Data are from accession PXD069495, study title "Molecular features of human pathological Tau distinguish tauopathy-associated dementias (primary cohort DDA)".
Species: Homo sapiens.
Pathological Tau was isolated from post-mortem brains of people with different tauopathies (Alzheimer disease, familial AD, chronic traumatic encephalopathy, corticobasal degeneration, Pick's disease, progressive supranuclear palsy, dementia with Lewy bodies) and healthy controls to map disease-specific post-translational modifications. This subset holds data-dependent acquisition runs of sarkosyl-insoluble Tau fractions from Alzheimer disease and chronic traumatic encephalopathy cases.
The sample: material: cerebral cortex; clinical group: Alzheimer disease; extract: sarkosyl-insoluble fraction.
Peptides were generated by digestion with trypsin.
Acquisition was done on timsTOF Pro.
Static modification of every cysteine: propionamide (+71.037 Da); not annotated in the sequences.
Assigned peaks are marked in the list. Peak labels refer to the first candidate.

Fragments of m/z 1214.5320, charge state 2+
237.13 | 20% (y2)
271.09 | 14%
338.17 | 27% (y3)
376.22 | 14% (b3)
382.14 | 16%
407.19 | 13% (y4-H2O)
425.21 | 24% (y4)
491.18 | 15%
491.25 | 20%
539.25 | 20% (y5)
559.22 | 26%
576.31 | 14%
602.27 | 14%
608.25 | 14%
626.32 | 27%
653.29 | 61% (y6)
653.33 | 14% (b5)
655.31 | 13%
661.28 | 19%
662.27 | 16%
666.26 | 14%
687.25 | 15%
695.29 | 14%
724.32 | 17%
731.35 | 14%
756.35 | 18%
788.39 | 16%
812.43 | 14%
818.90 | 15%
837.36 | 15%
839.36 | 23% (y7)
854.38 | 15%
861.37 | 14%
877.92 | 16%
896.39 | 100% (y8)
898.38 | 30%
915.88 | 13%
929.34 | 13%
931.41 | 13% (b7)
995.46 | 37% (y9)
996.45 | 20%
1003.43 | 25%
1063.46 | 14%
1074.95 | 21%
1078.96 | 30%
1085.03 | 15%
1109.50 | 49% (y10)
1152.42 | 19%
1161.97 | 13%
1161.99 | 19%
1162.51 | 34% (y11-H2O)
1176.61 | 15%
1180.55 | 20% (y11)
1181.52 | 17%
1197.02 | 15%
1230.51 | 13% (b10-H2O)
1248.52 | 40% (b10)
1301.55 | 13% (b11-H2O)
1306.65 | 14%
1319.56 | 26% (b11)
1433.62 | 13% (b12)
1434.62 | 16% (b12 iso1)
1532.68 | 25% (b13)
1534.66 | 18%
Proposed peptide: VYINYYDMN(+0.98)AANVGWNNSTFA, moderate, 80%; VYIN(+0.98)YYDMNAANVGWNNSTFA, very weak, 10%
Source protein: Macrophage migration inhibitory factor (MIF, P14174) | Observed mass: 2427.049 Da